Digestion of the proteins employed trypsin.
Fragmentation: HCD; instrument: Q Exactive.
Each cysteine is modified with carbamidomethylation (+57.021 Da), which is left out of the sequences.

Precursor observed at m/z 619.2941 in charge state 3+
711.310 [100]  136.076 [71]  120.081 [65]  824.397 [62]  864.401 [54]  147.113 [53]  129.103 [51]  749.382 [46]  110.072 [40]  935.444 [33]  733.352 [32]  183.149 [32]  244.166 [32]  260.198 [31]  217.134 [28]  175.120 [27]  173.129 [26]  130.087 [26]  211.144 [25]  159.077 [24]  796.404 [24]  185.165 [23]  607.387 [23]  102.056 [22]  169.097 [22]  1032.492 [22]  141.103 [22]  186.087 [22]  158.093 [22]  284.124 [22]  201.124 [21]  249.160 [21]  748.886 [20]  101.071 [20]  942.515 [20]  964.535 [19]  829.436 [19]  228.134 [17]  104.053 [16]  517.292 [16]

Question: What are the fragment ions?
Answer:
m/z 175.12: y1
m/z 517.29: y4
m/z 749.38: y6
m/z 864.40: y7
m/z 935.44: y8
m/z 1032.49: y9
m/z 711.31: b5
m/z 824.40: b6
m/z 158.09: y1-NH3
m/z 796.40: a6
m/z 141.10: PA-CO internal
m/z 159.08: TG internal
m/z 169.10: PA internal
m/z 183.15: IP-CO internal
m/z 211.14: IP internal
m/z 284.12: PAD internal
m/z 102.06: E immonium
m/z 104.05: M immonium
m/z 120.08: F immonium
m/z 136.08: Y immonium

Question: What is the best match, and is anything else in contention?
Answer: YRDFEIPADMTGVWR
Reliability: highly likely

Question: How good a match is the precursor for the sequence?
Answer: The calculated m/z equals 619.2980; accordingly, the error equals -6.4 ppm.